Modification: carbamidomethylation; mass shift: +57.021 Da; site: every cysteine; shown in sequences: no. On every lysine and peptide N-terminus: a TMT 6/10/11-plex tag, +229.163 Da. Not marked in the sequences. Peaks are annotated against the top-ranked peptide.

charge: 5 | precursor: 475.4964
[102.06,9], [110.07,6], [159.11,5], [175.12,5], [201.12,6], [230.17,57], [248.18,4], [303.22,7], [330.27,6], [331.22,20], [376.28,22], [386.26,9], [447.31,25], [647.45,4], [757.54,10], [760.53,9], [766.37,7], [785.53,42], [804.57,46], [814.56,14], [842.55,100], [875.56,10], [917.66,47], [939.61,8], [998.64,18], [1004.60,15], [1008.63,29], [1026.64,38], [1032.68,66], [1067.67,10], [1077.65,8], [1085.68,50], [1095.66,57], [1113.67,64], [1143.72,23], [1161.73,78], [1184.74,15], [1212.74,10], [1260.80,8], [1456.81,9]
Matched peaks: 842.55 b4, 1161.73 y6, 1032.68 y5, 1113.67 b7, 230.17 whole tag, 1095.66 b7-H2O, 1085.68 a7, 917.66 y4, 804.57 y3, 785.53 b3, 1026.64 b6, 1008.63 b6-H2O, 447.31 y2, 1143.72 y6-H2O, 376.28 y1, 331.22 b1, 998.64 a6, 1184.74 a8, 814.56 a4, 757.54 a3, 1212.74 b8, 1456.81 b10, 102.06 imm(E), 1260.80 y7, 939.61 b5, 303.22 a1
Possible sequences: {"TPKGPSSVEDIKAK": "very high, 99%"}
Elemental formula: C95[13C]16H189N21[15N]4O30
Monoisotopic mass: 2372.4450 Da
Matched intensity: 89%
Backbone bonds with an ion: 12 of 13
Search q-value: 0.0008
Source protein: Nucleophosmin (NPM1, P06748)
Taxon: Homo sapiens
Observed mass: 2372.446 Da
Order taken from the database: P2-K3

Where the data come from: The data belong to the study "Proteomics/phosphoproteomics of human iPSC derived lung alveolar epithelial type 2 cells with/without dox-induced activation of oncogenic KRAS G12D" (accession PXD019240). Sampled organism(s): Homo sapiens. Recorded for this sample: strain: iPSC line with NKX2-1 GFP and SFTPC tdTomato reporters; material: iPSC-derived alveolar epithelial type 2 cells; genotype: doxycycline-inducible KRAS G12D in AAVS1; extract: whole proteome; tmt mix: doxycycline vs vehicle. The protease used was trypsin. Mass spectrometer: Q Exactive HF-X. Fragments with a clear isotope pattern were recalculated as singly charged ions.